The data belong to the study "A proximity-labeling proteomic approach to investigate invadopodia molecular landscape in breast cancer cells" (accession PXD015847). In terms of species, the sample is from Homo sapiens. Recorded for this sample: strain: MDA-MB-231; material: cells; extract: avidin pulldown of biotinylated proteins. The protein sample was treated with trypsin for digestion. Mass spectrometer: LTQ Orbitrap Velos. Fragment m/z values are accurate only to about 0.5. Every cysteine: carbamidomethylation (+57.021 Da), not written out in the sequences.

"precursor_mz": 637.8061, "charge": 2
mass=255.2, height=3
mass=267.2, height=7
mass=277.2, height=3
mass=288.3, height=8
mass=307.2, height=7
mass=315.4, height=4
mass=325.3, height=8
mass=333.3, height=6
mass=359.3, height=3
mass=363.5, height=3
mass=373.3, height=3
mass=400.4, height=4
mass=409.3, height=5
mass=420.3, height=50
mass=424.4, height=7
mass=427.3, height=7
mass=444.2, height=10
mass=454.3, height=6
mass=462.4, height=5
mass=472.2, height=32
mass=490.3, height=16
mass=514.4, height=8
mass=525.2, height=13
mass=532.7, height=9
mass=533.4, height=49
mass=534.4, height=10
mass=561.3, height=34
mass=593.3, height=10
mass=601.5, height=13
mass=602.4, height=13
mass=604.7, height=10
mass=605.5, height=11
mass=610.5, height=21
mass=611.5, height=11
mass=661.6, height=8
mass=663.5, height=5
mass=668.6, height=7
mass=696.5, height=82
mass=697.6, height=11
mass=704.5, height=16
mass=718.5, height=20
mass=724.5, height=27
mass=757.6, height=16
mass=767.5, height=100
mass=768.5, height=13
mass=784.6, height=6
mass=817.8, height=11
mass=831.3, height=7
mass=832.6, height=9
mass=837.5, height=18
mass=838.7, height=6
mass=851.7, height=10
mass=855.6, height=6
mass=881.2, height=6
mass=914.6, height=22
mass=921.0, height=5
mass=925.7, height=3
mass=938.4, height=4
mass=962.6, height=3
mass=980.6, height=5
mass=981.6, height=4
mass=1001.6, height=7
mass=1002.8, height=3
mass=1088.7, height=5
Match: EGSSFAYISWK
Confidence: very strong
Mods: none
Calculated monoisotopic mass: 1273.5979 Da
Precursor mass error: -0.2 ppm
Share of listed intensity explained: 53%
Bond coverage: 7 of 10
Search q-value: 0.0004
Source protein: Peptide-N(4)-(N-acetyl-beta-glucosaminyl)asparagine amidase (NGLY1, Q96IV0)
Precursor neutral mass: 1273.598 Da
Stretches of unproven order: E1-G2, S9-K11
Interpreted peaks: y3 420.3 | b5-H2O 490.3 | y4 533.4 | y4+i 534.4 | b6-H2O 561.3 | y5 696.5 | y5+i 697.6 | b7-H2O 724.5 | y6 767.5 | y6+i 768.5 | b8-H2O 837.5 | b8-H2O+i 838.7 | y7 914.6 | y8 1001.6 | y8+i 1002.8 | y9 1088.7